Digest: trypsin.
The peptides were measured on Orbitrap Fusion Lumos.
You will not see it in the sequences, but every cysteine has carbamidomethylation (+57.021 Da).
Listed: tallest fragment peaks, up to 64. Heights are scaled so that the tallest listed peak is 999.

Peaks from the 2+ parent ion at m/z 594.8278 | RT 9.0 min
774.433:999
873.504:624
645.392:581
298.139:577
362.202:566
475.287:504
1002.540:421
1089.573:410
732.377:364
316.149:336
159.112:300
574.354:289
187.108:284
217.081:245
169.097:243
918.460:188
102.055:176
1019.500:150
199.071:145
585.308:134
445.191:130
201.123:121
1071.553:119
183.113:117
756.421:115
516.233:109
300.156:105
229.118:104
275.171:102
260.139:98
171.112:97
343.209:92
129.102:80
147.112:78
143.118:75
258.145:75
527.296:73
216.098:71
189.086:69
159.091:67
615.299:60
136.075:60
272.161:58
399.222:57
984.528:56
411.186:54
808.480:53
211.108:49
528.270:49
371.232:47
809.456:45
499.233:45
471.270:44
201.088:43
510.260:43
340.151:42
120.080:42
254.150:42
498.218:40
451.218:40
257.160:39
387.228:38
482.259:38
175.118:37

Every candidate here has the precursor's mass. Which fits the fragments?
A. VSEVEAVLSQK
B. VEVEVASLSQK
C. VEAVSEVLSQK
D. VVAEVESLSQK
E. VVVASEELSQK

Candidate A: VSEVEAVLSQK. Series b and y, matched ions: 13 for A, 6 for B, 10 for C, 6 for D and 5 for E.

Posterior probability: 0.99
Annotated peaks:
102.055 → immonium E
129.102 → y1-H2O+
143.118 → AV-CO internal
147.112 → y1+
159.112 → a2+
169.097 → b2-H2O+
171.112 → AV internal
183.113 → LS-H2O internal
187.108 → b2+
189.086 → SE-CO internal
199.071 → SE-H2O internal
201.088 → EA internal
201.123 → LS internal
211.108 → EV-H2O internal
216.098 → SQ internal
217.081 → SE internal
229.118 → EV internal
257.160 → y2-H2O+
258.145 → y2-NH3+
275.171 → y2+
298.139 → b3-H2O+
300.156 → VEA internal
316.149 → b3+
362.202 → y3+
399.222 → VEAV internal
445.191 → SEVE internal
475.287 → y4+
574.354 → y5+
615.299 → b6+
645.392 → y6+
756.421 → y7-H2O+
774.433 → y7+
873.504 → y8+
984.528 → y9-H2O+
1002.540 → y9+
1089.573 → y10+